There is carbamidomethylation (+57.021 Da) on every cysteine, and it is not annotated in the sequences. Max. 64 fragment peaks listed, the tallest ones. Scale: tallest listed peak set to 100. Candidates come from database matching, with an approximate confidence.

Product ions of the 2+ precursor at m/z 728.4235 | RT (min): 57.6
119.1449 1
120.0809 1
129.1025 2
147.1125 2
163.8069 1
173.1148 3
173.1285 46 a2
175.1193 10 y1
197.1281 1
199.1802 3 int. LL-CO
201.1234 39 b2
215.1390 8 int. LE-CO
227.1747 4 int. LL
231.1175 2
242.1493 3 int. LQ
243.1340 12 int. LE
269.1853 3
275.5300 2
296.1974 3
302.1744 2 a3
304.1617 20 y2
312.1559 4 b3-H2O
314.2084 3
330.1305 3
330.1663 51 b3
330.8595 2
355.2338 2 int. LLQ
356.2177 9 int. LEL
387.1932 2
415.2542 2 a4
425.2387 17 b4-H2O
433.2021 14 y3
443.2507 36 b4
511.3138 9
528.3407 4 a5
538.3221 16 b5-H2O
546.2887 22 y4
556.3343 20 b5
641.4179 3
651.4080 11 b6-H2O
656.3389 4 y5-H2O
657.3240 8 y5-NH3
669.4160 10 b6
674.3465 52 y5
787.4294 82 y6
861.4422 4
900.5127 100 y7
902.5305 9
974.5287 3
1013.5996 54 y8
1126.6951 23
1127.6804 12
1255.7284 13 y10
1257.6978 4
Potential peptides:
  SLELLLLQLEER [99%]
Modifications: none | Elemental formula: C65H114N16O21 | Theoretical neutral mass: 1454.8344 Da | Mass error: -1.4 ppm | Organism: Homo sapiens | Observed mass: 1454.832 Da | Residues the ladder does not order: S1-L2

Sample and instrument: Origin (species): Homo sapiens. Fragmentation = HCD.